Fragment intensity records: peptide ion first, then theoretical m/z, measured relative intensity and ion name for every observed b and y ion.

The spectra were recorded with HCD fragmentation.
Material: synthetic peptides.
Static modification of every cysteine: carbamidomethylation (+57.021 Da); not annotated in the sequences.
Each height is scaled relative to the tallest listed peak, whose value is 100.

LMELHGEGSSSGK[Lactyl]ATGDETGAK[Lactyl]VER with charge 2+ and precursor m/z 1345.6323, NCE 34
175.12 = 42% y_1
245.13 = 40% b_2
304.16 = 29% y_2
374.17 = 80% b_3
403.23 = 21% y_3
603.35 = 31% y_4
624.32 = 68% b_5
681.34 = 44% b_6
731.40 = 38% y_6
810.38 = 48% b_7
832.45 = 59% y_7
867.40 = 29% b_8
954.43 = 25% b_9
961.49 = 92% y_8
1102.51 = 67% y_21²⁺
1133.54 = 72% y_10
1159.05 = 21% y_22²⁺
1234.59 = 73% y_11
1305.63 = 100% y_12
1385.64 = 33% b_13
1505.74 = 25% y_13
1562.77 = 50% y_14
1649.80 = 27% y_15
1736.83 = 36% y_16
1880.88 = 43% y_18

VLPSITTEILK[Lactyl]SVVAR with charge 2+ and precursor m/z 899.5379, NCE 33
175.12 = 11% y_1
213.16 = 10% b_2
246.16 = 11% y_2
345.22 = 11% y_3
397.24 = 4% b_4
444.29 = 7% y_4
531.32 = 30% y_5
731.44 = 33% y_6
793.46 = 11% y_14²⁺
841.47 = 2% b_8
844.53 = 49% y_7
850.00 = 2% y_15²⁺
954.55 = 2% b_9
957.61 = 43% y_8
1067.63 = 7% b_10
1086.65 = 41% y_9
1187.70 = 59% y_10
1288.75 = 100% y_11
1401.83 = 17% y_12
1488.86 = 22% y_13
1585.92 = 38% y_14

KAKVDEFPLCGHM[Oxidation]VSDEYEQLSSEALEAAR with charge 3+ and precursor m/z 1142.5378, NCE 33
175.12 = 54% y_1
317.19 = 19% y_3
846.43 = 33% y_8
933.46 = 100% y_9
1046.55 = 48% y_10
1174.61 = 41% y_11

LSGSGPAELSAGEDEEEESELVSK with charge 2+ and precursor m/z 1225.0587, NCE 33
147.11 = 19% y_1
234.14 = 68% y_2
333.21 = 46% y_3
402.20 = 12% b_5
446.30 = 37% y_4
575.34 = 21% y_5
662.37 = 55% y_6
699.33 = 28% b_8
791.41 = 23% y_7
812.41 = 13% b_9
920.46 = 17% y_8
1049.50 = 24% y_9
1178.54 = 20% y_10
1293.57 = 20% y_11
1422.61 = 15% y_12
1479.63 = 84% y_13
1550.67 = 44% y_14
1637.70 = 100% y_15
1750.79 = 34% y_16
1879.83 = 20% y_17

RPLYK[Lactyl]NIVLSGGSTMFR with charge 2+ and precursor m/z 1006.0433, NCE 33
175.12 = 100% y_1
254.16 = 5% b_2
322.19 = 13% y_2
453.23 = 10% y_3
528.81 = 14% b_8²⁺
530.31 = 7% b_4
585.36 = 11% b_9²⁺
685.89 = 8% b_12²⁺
698.33 = 5% y_6
730.42 = 17% b_5
755.35 = 14% y_7
842.38 = 21% y_8
844.47 = 18% b_6
845.45 = 7% b_15²⁺
955.47 = 22% y_9
957.55 = 18% b_7
1054.54 = 34% y_10
1056.62 = 40% b_8
1167.62 = 23% y_11
1169.70 = 36% b_9
1256.74 = 7% b_10
1281.66 = 23% y_12
1313.76 = 6% b_11
1370.78 = 9% b_12
1457.81 = 12% b_13
1481.78 = 13% y_13
1558.86 = 11% b_14
1644.84 = 17% y_14
1757.93 = 10% y_15
1836.97 = 18% b_16
1854.98 = 42% y_16

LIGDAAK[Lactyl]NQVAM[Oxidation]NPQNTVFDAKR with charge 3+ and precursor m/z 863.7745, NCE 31
175.12 = 100% y_1
227.18 = 39% b_2
303.21 = 4% y_2
371.21 = 10% b_7²⁺
374.25 = 17% y_3
399.22 = 25% b_4
470.26 = 11% b_5
492.26 = 37% b_9²⁺
541.30 = 18% b_6
541.80 = 42% b_10²⁺
577.31 = 10% b_11²⁺
636.35 = 64% y_5
718.85 = 5% y_12²⁺
735.41 = 33% y_6
741.41 = 40% b_7
756.38 = 23% b_14²⁺
820.41 = 8% b_15²⁺
836.46 = 29% y_7
877.43 = 7% b_16²⁺
924.95 = 10% y_16²⁺
950.51 = 32% y_8
977.49 = 12% b_18²⁺
983.52 = 60% b_9
1060.53 = 7% y_18²⁺
1082.58 = 22% b_10
1153.62 = 21% b_11
1175.62 = 13% y_10
1414.70 = 3% b_13
1436.70 = 7% y_12
1507.73 = 1% y_13

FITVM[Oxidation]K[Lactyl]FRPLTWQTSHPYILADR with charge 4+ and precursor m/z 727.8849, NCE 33
175.12 = 41% y_1
261.16 = 33% b_2
424.24 = 10% y_7²⁺
750.41 = 10% y_6
816.75 = 16% y_19³⁺
847.47 = 100% y_7
849.78 = 12% y_20³⁺
850.12 = 9% b_20³⁺
883.46 = 44% y_21³⁺
984.53 = 13% y_8
1071.56 = 15% y_9
1172.61 = 10% y_10
1224.63 = 10% y_19²⁺

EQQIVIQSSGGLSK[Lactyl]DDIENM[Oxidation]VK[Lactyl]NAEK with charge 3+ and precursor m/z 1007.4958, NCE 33
147.11 = 37% y_1
258.11 = 32% b_2
276.16 = 26% y_2
347.19 = 37% y_3
386.17 = 71% b_3
454.23 = 7% y_7²⁺
461.24 = 100% y_4
499.25 = 54% b_4
598.32 = 56% b_5
661.35 = 81% y_5
711.40 = 26% b_6
760.42 = 38% y_6
907.46 = 23% y_7
926.49 = 5% b_8
1004.48 = 7% y_17²⁺
1021.50 = 59% y_8
1091.51 = 15% y_19²⁺
1127.57 = 6% b_11
1150.54 = 75% y_9
1263.62 = 18% y_10
1378.65 = 21% y_11
1493.68 = 36% y_12
1693.79 = 10% y_13
1780.83 = 16% y_14

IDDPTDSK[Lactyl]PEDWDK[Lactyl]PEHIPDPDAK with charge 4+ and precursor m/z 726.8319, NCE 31
147.11 = 32% y_1
218.15 = 81% y_2
229.12 = 61% b_2
321.66 = 6% y_6²⁺
344.15 = 31% b_3
378.20 = 2% y_7²⁺
430.23 = 100% y_4
446.73 = 4% y_8²⁺
545.26 = 6% y_5
642.31 = 60% y_6
654.30 = 15% y_16³⁺
657.27 = 6% b_6
659.84 = 2% y_11²⁺
717.35 = 22% y_12²⁺
721.01 = 4% y_17³⁺
744.30 = 7% b_7
755.39 = 10% y_7
810.39 = 14% y_13²⁺
854.39 = 18% y_21³⁺
867.90 = 16% y_14²⁺
892.45 = 13% y_8
893.89 = 2% b_14²⁺
932.42 = 6% y_15²⁺
942.41 = 8% b_15²⁺
944.42 = 8% b_8
980.95 = 36% y_16²⁺
1075.46 = 2% b_17²⁺
1081.01 = 1% y_17²⁺
1118.55 = 1% y_10
1132.01 = 1% b_18²⁺
1180.53 = 1% b_19²⁺
1232.56 = 4% y_20²⁺
1318.66 = 6% y_11
1619.77 = 2% y_13
1960.89 = 1% y_16